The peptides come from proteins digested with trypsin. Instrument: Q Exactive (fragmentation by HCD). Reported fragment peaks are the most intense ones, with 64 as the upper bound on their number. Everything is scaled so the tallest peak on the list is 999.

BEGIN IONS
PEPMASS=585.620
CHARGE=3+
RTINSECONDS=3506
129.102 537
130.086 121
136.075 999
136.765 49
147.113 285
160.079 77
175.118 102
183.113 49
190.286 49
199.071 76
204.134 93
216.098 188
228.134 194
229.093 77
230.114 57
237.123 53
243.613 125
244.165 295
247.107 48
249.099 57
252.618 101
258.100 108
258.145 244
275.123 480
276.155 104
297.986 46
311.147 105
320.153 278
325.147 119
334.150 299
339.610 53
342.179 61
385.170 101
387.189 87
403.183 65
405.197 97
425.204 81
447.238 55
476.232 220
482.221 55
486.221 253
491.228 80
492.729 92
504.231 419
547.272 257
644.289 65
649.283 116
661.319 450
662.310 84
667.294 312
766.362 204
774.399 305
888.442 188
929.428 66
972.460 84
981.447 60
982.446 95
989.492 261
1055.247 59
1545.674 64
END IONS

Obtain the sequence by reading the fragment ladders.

The neutral mass of the precursor (m/z 585.620, 3+) is 1753.838 Da.

Stepping through the y ions from the C-terminus, beginning from water plus a proton (19.018):
y1 147.113: +128.095 = K
y2 276.155: +129.042 = E
y3 405.197: +129.042 = E
y4 476.232: +71.035 = A
y5 547.272: +71.040 = A
y6 661.319: +114.047 = N
y7 774.399: +113.080 = L/I
y8 888.442: +114.043 = N
y9 989.492: +101.050 = T
Subtract the last y ion from the whole peptide (MH+): 765.35 = a gap, left open

Take a proton (1.007) as the start and read the b series from the N-terminus:
b2 275.123: +274.116 = a mass that would fit H + H
b3 403.183: +128.060 = Q
b4 504.231: +101.048 = T
b5 667.294: +163.063 = Y
b6 766.362: +99.068 = V
b8 981.447: +215.085 = a gap that could be N + T, or Q + S

Together the steps give [gap 274.116]QTYVTNLNAAEEK, with each open stretch written as its mass. Mass does not tell L from I, so L stands for either.

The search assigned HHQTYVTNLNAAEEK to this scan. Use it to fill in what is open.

HH accounts for the 274.116 gap (calc. 274.118).
Calculated mass 1753.838 Da; observed 1753.838 Da.

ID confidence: confident, 99%
Peak labels:
129.102 y1-H2O+
130.086 y1-NH3+
136.075 imm Y
147.113 y1+
216.098 int TN
228.134 int NL
230.114 int QT
243.613 b4-H2O++
252.618 b4++
258.145 y2-H2O+
275.123 b2+
276.155 y2+
325.147 b5-H2O++
334.150 b5++
342.179 int NLN
385.170 b3-H2O+
387.189 y3-H2O+
403.183 b3+
405.197 y3+
425.204 b7-H2O++
476.232 y4+
482.221 b8-H2O++
486.221 b4-H2O+
491.228 b8++
504.231 b4+
547.272 y5+
644.289 y6-NH3+
649.283 b5-H2O+
661.319 y6+
667.294 b5+
766.362 b6+
774.399 y7+
888.442 y8+
972.460 y9-NH3+
981.447 b8+
989.492 y9+